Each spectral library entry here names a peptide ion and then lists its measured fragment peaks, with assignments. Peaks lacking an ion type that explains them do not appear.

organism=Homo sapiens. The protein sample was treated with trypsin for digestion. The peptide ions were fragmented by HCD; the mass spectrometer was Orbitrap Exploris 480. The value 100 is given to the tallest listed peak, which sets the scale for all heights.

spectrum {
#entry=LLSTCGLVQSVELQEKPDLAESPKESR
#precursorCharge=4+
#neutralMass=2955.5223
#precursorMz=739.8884
M/Z | I (%) | Annotation
---: | ---: | ---:
199.1801 | 100 | a2
1228.6121 | 75 | y11
1021.5227 | 53 | y18++
1085.5608 | 52 | y19++
227.1750 | 43 | b2
978.4994 | 40 | y17++ isotope
928.4705 | 38 | y16++
1077.0371 | 34 | y19-NH3++
1135.0939 | 33 | y20++
175.1190 | 32 | y1
977.9994 | 26 | y17++
832.4197 | 25 | y7
313.1879 | 23 | internal SPK
1016.5388 | 21 | y9
614.8137 | 20 | y11++
703.3796 | 19 | y6
262.1500 | 19 | y2
863.9451 | 19 | y15++
919.9660 | 18 | y16-NH3++
616.3375 | 18 | y5
1230.6381 | 16 | b12
903.4361 | 15 | y8
969.4791 | 14 | y17-NH3++
613.2852 | 14 | internal PDLAES
743.3743 | 14 | y13++
}
Match confidence: secure, 99%

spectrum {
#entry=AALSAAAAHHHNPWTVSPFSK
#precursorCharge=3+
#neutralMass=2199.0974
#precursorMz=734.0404
M/Z | I (%) | Annotation
---: | ---: | ---:
973.4768 | 100 | y18++ isotope
1048.5452 | 82 | y9
478.2649 | 81 | y4
972.9749 | 73 | y18++
565.2958 | 67 | y5
143.0815 | 66 | b2
129.1022 | 57 | y1-H2O
894.4401 | 44 | y16++ isotope
765.4135 | 43 | y7
234.1447 | 43 | y2
929.4601 | 38 | y17++
893.9406 | 36 | y16++
256.1675 | 31 | b3
858.9274 | 30 | y15++ isotope
201.1233 | 30 | internal LS
1162.5898 | 26 | y10
576.7851 | 26 | b12++
1299.6437 | 26 | y11
858.4247 | 25 | y15++
664.3666 | 24 | y6
173.1284 | 23 | internal LS-CO
1029.5154 | 22 | y19++
147.1128 | 21 | y1
787.3894 | 20 | y13++
822.9047 | 20 | y14++
964.4775 | 19 | y18-NH3++
120.0808 | 19 | imm(F)
718.8521 | 19 | y12++
1436.7104 | 19 | y12
254.1492 | 17 | internal ALS-H2O
1152.5614 | 17 | b12
951.4952 | 17 | y8
301.1506 | 17 | internal SAAA
343.1993 | 17 | b4
649.3198 | 16 | y18+++ isotope
325.1861 | 16 | b4-H2O
275.1262 | 14 | internal HH
212.1022 | 14 | internal NP
883.4435 | 13 | b10-H2O
216.1346 | 13 | y2-H2O
130.0860 | 13 | y1-NH3
686.6791 | 13 | y19+++
185.0923 | 13 | internal SP
524.7789 | 12 | y9++
547.2875 | 12 | y5-H2O
157.1334 | 12 | internal AL-CO
764.3925 | 11 | b9
852.9183 | 11 | b17-H2O++
252.1092 | 11 | internal HN
381.2151 | 11 | y3
648.9907 | 10 | y18+++
396.2219 | 10 | b5-H2O
332.1597 | 10 | internal SPF
230.1128 | 10 | internal SAA
272.1604 | 10 | internal ALS
901.4567 | 10 | b10
159.0768 | 10 | internal SA
1021.0146 | 9 | y19-NH3++
1038.5149 | 9 | b11
963.9713 | 9 | y18-H2O++
460.2523 | 9 | y4-H2O
185.1286 | 9 | internal AL
485.2691 | 8 | b6
209.1032 | 8 | internal AH
}
Match confidence: secure, 99%

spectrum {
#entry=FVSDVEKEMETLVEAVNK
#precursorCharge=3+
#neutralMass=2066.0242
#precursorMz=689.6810
M/Z | I (%) | Annotation
---: | ---: | ---:
120.0808 | 100 | imm(F)
219.1491 | 76 | a2
129.1025 | 32 | y1-H2O
659.3771 | 21 | y6
261.1559 | 20 | y2
247.1438 | 16 | b2
910.9515 | 12 | y16++
431.2610 | 12 | y4
147.1128 | 10 | y1
1262.6262 | 9 | y11
302.1348 | 7 | internal VSD
873.5010 | 7 | y8
1002.5467 | 7 | y9
360.2242 | 6 | y3
244.1295 | 6 | y2-NH3
772.4558 | 5 | y7
300.1557 | 5 | internal VEA
130.0862 | 4 | y1-NH3
760.3849 | 4 | y13++
285.1562 | 4 | internal AVN
960.4833 | 4 | y17++
695.8655 | 3 | y12++
751.3817 | 3 | y13-H2O++
984.5289 | 3 | y9-H2O
}
Match confidence: secure, 99%

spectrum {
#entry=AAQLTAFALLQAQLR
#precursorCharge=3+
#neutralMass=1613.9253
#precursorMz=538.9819
M/Z | I (%) | Annotation
---: | ---: | ---:
120.0807 | 100 | imm(F)
615.3570 | 73 | y5
487.2984 | 48 | y4
728.4391 | 37 | y6
175.1194 | 25 | y1
841.5230 | 22 | y7
288.2019 | 21 | y2
271.1394 | 17 | b3
756.3964 | 16 | b8-H2O
416.2628 | 12 | y3
143.0818 | 11 | b2
}
Match confidence: secure, 99%